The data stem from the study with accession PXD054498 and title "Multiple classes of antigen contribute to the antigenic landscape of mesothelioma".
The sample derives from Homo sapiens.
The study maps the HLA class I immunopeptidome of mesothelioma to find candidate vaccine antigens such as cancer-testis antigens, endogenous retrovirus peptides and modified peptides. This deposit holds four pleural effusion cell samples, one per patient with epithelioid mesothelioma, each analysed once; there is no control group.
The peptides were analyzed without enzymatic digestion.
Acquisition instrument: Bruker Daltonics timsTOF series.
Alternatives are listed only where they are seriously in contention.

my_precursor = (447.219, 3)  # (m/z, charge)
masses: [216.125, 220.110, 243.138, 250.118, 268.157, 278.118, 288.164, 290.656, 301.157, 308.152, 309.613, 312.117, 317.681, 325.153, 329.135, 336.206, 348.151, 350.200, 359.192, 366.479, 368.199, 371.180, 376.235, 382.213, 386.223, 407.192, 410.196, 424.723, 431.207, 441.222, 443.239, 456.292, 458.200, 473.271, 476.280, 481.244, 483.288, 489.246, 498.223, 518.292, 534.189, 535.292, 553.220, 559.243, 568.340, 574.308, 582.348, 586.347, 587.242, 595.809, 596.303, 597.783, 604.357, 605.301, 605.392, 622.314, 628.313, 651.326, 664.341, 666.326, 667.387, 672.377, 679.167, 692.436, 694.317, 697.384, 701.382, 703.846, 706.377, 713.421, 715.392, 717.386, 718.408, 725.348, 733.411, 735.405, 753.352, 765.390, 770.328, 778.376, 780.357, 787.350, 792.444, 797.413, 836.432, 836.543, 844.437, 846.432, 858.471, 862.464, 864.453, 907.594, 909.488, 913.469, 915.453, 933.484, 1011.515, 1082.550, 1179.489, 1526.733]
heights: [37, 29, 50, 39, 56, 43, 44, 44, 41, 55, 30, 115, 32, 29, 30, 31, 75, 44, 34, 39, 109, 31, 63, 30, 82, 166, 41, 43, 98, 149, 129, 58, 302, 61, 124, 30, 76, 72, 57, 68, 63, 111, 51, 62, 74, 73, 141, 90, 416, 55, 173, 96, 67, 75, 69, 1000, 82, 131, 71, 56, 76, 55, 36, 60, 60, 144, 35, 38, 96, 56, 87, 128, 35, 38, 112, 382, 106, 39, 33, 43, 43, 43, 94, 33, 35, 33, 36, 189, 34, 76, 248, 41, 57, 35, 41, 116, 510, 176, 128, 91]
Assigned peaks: y3 +KEM at 407.192 | y4 +K at 535.292 | y4 2+ at 268.157 | y5 +S at 622.314 | y6 +I at 735.405 | y6 2+ at 368.199 | y7 +E at 864.453 | y8 +F at 1011.515 | y9 +A at 1082.550 | b3 +QEA at 329.135 | b8 at 933.484 | b10 2+ +KE at 595.809 | y5-NH3 at 605.301 | y6-H2O at 717.386 | y6-NH3 at 718.408 | y6-H2O 2+ at 359.192 | y7-H2O at 846.432 | y10-NH3 2+ at 597.783 | b3-NH3 at 312.117 | b4-H2O at 458.200 | b5-H2O at 587.242 | b7-H2O at 787.350 | b8-H2O at 915.453 | a3 at 301.157 | precursor-H2O 3+ at 441.222 | internal-EI at 243.138 | internal-EAF at 348.151 | internal-SKKE at 473.271
Rank 1: QEAFEISKKEM
How sure: confident
Calculated monoisotopic mass: 1338.6490 Da; Share of listed intensity explained: 51%; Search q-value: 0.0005; Observed mass: 1338.635 Da; Residues whose order the peaks leave open: Q1-E2, K9-E10